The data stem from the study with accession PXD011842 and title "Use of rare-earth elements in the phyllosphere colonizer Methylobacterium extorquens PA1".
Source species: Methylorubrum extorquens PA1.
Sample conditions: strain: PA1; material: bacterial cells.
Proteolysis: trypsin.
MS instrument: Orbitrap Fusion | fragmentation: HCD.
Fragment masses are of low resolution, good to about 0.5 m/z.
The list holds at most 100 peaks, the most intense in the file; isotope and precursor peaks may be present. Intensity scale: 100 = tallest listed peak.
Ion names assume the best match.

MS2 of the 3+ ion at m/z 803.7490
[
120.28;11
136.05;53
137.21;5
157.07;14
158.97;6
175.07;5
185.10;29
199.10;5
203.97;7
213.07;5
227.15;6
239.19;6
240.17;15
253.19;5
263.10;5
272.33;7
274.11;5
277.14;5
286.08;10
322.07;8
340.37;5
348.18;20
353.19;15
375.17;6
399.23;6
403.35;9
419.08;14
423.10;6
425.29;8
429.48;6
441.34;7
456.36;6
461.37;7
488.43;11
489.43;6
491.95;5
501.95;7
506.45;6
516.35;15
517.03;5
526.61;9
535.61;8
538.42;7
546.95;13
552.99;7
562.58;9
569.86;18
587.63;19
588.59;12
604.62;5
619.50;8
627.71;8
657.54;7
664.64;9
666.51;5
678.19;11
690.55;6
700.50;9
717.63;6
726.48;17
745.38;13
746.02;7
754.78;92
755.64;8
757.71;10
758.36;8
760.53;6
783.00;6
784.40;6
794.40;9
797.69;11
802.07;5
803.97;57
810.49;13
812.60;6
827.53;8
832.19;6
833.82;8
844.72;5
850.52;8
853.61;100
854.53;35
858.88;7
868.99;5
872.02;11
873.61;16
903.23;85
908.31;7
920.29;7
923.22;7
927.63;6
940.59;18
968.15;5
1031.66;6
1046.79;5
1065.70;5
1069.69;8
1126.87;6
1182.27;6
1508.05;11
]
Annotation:
175.07: y1
441.34: y3
827.53: y6
940.59: y7
754.78: y12++
853.61: y14++
903.23: y15++
664.64: y17+++
1031.66: y18++
185.10: b2
348.18: b3
419.08: b4
678.19: b13++
423.10: y3-H2O
745.38: y12-H2O++
726.48: b14-H2O++
157.07: a2 or y1-H2O
286.08: y2-H2O or y4++
797.69: prec-H2O+++
136.05: immonium Y
Top candidate: ALYASVVPTPELIDLQEEHER, near certain
Modified residues: none
Formula: C107H169N27O36
Explained intensity: 43%
Backbone bonds with an ion: 11 of 20
Order taken from the database: A1-L2, S5-V6, P8-T9, P10-I13, Q16-E18, H19-E20